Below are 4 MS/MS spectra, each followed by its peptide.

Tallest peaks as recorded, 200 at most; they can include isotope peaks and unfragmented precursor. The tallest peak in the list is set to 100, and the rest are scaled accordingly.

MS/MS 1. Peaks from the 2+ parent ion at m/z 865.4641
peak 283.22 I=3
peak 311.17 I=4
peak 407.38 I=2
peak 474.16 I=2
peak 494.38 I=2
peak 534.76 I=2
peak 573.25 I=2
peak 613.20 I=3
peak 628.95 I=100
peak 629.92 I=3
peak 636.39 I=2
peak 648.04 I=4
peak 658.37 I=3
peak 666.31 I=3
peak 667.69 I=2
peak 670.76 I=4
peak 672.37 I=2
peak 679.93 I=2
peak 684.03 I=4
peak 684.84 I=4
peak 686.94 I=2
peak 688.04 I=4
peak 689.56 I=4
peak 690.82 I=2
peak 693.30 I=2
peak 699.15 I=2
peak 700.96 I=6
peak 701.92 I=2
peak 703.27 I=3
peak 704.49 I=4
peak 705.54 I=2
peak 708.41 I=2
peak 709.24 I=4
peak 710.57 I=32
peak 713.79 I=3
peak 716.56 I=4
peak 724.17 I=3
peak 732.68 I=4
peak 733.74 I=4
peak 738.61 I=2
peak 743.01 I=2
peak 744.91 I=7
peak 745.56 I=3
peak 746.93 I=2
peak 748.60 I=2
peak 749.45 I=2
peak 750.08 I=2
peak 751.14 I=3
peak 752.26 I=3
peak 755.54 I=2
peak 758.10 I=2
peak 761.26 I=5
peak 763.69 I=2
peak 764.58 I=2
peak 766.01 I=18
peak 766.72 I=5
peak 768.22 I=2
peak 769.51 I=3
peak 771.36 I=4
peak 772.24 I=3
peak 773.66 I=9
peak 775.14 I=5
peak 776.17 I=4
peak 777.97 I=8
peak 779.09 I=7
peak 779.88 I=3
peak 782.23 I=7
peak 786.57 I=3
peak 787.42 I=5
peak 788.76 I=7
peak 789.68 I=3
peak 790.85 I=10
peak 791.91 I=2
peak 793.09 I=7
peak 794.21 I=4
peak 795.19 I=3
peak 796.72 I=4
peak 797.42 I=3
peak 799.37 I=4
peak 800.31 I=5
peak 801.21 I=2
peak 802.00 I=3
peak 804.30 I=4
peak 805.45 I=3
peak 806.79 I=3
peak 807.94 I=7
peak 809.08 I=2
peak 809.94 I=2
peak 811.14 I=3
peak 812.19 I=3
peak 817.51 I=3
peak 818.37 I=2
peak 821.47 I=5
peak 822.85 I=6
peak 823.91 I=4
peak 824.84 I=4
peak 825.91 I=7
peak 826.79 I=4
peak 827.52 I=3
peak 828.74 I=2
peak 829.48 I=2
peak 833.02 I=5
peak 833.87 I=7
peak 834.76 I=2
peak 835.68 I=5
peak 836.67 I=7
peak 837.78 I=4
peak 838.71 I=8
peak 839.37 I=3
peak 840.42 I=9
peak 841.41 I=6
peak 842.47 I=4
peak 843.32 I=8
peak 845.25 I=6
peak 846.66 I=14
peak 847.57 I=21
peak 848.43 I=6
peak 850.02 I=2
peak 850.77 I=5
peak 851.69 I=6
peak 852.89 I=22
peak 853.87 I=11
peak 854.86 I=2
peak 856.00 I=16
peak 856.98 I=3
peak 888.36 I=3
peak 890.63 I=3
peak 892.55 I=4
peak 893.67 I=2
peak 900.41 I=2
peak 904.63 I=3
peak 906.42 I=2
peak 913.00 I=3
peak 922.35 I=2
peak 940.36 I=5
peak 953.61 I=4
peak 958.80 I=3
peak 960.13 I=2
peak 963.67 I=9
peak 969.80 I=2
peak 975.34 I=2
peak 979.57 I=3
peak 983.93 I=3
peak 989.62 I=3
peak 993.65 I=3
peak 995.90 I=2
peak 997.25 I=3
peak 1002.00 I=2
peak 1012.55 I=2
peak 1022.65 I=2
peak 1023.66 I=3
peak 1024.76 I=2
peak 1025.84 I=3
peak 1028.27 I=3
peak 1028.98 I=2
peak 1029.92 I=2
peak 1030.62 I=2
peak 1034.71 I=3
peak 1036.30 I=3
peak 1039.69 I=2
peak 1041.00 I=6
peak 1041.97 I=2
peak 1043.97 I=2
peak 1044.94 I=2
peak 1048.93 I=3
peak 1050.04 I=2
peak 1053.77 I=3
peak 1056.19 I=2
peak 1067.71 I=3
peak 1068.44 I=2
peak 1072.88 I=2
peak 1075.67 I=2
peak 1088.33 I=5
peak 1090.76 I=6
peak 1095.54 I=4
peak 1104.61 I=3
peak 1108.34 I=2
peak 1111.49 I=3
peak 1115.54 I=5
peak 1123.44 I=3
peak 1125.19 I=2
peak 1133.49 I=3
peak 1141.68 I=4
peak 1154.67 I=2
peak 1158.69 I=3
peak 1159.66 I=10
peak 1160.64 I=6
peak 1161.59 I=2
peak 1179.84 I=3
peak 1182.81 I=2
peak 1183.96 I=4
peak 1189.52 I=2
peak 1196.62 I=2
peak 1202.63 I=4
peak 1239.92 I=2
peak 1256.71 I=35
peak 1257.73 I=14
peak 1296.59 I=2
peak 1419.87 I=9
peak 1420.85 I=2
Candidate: FYYPPVAAITISYPK (confidence 90%)
Matched peaks: 283.22 (a2); 311.17 (b2); 407.38 (y3); 494.38 (y4); 628.95 (y12++); 708.41 (y6); 710.57 (y13++); 749.45 (b6-H2O); 838.71 (b7); 963.67 (y9); 1022.65 (b9); 1159.66 (y11); 1160.64 (y11 isotope); 1256.71 (y12); 1257.73 (y12 isotope); 1419.87 (y13); 1420.85 (y13 isotope)

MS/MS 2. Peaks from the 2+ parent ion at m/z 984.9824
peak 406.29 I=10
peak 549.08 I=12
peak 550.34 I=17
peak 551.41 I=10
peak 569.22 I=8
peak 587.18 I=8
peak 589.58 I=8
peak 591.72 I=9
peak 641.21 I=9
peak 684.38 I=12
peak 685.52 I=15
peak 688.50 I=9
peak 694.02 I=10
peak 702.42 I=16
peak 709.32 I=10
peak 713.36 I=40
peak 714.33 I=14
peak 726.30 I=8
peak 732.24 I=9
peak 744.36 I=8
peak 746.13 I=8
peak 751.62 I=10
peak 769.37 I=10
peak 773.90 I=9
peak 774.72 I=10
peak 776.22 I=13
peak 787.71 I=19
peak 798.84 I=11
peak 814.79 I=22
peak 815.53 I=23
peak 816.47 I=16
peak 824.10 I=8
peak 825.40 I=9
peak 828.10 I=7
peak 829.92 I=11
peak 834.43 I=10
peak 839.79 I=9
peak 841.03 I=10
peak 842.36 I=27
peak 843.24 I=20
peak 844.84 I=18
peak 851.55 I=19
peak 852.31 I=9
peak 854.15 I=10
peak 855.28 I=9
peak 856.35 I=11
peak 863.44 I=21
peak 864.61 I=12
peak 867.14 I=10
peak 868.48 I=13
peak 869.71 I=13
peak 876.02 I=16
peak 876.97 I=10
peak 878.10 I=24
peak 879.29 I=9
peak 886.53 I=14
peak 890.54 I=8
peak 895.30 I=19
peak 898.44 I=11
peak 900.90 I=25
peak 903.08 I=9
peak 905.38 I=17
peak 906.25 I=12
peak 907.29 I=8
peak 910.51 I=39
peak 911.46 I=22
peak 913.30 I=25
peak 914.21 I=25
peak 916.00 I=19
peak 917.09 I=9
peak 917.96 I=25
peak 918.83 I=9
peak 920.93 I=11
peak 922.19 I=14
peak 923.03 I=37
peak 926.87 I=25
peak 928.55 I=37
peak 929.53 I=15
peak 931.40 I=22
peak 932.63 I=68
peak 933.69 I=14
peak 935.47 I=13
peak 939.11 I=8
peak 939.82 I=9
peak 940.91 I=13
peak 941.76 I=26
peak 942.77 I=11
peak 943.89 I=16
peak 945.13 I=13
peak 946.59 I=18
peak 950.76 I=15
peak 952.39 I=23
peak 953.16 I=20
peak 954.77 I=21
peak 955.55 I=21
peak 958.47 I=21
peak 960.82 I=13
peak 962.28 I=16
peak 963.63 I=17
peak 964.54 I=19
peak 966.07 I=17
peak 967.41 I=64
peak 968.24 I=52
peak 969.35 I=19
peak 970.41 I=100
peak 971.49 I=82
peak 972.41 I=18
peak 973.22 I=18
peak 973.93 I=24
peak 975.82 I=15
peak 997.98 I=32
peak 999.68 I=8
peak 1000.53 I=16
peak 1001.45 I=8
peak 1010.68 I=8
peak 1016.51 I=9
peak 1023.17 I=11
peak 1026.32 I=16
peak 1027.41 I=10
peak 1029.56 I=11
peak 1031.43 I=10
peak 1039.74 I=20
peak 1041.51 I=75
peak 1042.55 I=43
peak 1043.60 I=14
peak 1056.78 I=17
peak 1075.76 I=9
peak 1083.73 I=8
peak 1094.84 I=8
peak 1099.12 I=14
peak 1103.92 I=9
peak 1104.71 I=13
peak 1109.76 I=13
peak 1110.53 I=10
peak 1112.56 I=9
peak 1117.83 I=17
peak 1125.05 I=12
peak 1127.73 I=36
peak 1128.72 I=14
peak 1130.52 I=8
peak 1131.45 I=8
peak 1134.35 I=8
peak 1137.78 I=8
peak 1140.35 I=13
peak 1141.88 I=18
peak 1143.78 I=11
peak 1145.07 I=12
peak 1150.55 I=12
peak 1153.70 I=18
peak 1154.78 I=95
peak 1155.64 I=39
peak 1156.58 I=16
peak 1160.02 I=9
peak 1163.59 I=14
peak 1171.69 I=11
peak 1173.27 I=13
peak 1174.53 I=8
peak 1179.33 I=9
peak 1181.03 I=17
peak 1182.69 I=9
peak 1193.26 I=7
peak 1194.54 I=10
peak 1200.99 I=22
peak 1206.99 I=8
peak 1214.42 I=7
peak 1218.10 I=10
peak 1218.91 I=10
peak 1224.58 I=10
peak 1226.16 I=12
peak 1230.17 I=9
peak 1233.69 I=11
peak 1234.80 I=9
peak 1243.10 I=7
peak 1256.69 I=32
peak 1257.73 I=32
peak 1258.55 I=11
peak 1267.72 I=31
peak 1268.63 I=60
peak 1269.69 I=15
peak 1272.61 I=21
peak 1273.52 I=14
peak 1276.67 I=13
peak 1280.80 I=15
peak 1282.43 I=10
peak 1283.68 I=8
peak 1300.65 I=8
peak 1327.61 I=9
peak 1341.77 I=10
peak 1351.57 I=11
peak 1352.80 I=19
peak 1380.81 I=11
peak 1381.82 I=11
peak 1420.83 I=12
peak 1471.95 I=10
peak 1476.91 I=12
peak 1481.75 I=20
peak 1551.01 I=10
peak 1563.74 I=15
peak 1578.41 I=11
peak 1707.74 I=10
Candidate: DSGLDTIILAGAEYGSGSSR (confidence 99%)
Matched peaks: 406.29 (y4); 550.34 (y6); 684.38 (b7-H2O); 702.42 (b7); 713.36 (y7); 714.33 (y7 isotope); 815.53 (b8); 825.40 (y8-NH3); 842.36 (y8); 910.51 (b9-H2O); 911.46 (b9-H2O isotope); 928.55 (b9); 929.53 (b9 isotope); 970.41 (y10); 999.68 (b10); 1041.51 (y11); 1042.55 (y11 isotope); 1127.73 (b12); 1128.72 (b12 isotope); 1154.78 (y12); 1155.64 (y12 isotope); 1256.69 (b13); 1267.72 (y13); 1380.81 (y14); 1381.82 (y14 isotope); 1481.75 (y15); 1563.74 (b16)

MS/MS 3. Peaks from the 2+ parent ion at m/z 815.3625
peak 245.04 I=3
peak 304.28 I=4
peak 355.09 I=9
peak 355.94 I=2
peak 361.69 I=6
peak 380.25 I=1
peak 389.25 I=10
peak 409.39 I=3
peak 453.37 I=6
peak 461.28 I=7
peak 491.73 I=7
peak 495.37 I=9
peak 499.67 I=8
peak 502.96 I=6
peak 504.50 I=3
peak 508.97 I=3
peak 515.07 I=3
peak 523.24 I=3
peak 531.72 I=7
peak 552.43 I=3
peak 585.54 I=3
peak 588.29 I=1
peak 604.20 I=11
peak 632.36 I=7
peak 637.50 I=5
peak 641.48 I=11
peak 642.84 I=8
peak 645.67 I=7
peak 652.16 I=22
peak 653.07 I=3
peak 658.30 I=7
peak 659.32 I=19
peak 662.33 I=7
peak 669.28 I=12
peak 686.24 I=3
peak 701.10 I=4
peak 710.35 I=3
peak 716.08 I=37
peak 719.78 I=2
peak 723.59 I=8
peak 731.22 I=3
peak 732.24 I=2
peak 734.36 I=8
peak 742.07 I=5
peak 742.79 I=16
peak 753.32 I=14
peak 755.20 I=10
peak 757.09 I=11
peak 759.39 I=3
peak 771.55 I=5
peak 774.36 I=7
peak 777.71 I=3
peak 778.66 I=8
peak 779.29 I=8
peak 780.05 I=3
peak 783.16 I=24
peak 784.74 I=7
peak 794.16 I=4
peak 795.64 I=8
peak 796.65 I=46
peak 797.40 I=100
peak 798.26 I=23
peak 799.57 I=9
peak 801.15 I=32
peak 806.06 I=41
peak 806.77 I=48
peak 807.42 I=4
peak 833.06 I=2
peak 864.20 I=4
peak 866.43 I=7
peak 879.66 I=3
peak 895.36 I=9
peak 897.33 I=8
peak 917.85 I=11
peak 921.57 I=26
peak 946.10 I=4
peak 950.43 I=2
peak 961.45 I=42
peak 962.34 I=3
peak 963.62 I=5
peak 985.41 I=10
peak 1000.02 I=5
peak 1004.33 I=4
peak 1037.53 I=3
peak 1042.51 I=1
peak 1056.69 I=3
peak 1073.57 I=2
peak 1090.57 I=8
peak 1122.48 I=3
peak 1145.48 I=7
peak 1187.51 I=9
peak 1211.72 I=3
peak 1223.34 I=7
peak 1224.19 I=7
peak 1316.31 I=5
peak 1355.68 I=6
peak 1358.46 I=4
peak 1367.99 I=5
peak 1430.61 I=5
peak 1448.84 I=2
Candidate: QAPENEPMTQDNQK (confidence 99%)
Matched peaks: 389.25 (y3); 523.24 (b5-NH3); 632.36 (y5); 641.48 (a6); 652.16 (b6-NH3); 653.07 (b6-NH3 isotope); 669.28 (b6); 716.08 (y12++); 806.77 (precursor-H2O++); 897.33 (b8); 961.45 (y8); 962.34 (y8 isotope); 1090.57 (y9); 1187.51 (y10-NH3); 1355.68 (b12); 1430.61 (y12)

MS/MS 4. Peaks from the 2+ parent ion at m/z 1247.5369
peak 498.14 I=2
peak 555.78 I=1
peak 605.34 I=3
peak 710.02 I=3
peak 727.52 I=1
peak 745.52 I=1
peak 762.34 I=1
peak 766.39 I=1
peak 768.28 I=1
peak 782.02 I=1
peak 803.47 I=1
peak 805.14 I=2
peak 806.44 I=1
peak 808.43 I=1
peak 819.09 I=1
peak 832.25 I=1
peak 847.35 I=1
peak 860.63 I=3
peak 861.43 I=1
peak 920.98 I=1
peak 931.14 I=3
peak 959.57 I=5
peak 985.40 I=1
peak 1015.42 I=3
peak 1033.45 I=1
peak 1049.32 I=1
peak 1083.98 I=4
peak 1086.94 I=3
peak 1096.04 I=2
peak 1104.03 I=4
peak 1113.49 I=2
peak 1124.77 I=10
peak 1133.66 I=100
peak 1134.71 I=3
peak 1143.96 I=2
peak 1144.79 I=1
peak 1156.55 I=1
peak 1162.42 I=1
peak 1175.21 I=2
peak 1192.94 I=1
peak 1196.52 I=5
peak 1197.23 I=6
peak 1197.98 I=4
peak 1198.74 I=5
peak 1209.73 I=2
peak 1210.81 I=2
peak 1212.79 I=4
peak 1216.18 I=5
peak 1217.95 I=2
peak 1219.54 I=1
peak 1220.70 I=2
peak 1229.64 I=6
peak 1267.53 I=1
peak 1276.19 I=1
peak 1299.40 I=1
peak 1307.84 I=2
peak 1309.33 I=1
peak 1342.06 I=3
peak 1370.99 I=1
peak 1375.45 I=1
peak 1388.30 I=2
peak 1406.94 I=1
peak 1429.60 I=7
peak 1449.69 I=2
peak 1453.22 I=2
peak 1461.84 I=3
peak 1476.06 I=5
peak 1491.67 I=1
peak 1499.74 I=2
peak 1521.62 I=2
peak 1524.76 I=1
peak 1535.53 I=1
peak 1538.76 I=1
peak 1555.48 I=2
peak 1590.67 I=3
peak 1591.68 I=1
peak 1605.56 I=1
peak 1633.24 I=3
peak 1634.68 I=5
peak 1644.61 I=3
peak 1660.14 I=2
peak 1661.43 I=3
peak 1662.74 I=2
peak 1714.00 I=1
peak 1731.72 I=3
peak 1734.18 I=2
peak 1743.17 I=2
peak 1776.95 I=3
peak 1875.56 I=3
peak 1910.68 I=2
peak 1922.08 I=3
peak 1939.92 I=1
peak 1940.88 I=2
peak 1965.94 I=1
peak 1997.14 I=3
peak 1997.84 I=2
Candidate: VEPATGYDAEEDEEVDESGVEPK (confidence 99%)
Matched peaks: 860.63 (y8); 959.57 (y9); 1124.77 (y21-H2O++); 1133.66 (y21++); 1461.84 (y13); 1634.68 (b15); 1731.72 (b16-H2O); 1776.95 (y16); 1922.08 (y17-H2O); 1997.14 (y18)

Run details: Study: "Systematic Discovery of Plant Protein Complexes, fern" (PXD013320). Sample from Ceratopteris richardii. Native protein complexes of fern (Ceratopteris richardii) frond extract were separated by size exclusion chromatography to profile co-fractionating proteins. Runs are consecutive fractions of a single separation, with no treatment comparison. Frozen fronds powdered, extracted in Tris/NaCl/NP40 buffer, fractionated by SEC (BioSep SEC-s4000), SP3 bead digestion with trypsin, C18 desalting, Orbitrap Fusion data-dependent CID, 75 min gradient. Enzyme used for proteolysis: trypsin. Mass spectrometer used: Orbitrap Fusion. Low-resolution MS/MS; allow 0.5 m/z on fragment masses.